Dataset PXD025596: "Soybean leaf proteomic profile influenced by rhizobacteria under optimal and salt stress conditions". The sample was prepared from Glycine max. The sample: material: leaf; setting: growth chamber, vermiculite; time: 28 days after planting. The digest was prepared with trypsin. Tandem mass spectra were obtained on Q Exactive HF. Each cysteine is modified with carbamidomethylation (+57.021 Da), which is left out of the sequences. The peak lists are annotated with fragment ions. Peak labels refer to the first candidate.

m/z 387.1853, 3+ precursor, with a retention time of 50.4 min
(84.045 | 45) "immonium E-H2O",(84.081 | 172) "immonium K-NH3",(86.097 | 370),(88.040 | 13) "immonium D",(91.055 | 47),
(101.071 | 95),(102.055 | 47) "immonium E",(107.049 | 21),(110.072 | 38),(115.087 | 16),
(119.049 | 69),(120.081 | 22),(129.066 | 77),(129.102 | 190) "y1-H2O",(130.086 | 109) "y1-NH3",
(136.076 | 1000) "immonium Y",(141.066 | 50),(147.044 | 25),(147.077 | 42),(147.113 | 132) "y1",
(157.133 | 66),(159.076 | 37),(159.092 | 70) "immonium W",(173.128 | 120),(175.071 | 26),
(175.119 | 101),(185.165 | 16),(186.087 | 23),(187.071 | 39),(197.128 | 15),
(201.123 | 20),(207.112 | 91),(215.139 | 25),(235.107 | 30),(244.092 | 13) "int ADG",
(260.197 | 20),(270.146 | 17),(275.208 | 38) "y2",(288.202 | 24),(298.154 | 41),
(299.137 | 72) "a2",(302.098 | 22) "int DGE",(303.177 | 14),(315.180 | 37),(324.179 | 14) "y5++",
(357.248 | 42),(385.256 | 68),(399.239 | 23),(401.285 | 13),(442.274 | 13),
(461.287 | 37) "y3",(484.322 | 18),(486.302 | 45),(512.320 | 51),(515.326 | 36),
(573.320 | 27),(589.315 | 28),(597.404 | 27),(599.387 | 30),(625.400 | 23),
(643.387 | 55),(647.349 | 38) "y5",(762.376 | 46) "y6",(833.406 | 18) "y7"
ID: YYADGEWKK
Reliability: 0.99
Chemical formula: C55H74N12O16; Intensity explained: 49%; Backbone bonds with an ion: 6 of 8; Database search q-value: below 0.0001; Observed mass: 1158.534 Da; Order not fixed by the main ion series: G5-E6
Probable co-eluting peptide: GAGANILR [z=2] - b2 129.066, y1 175.119, b3 186.087, y2 288.202, y3 401.285, y4 515.326, y6 643.387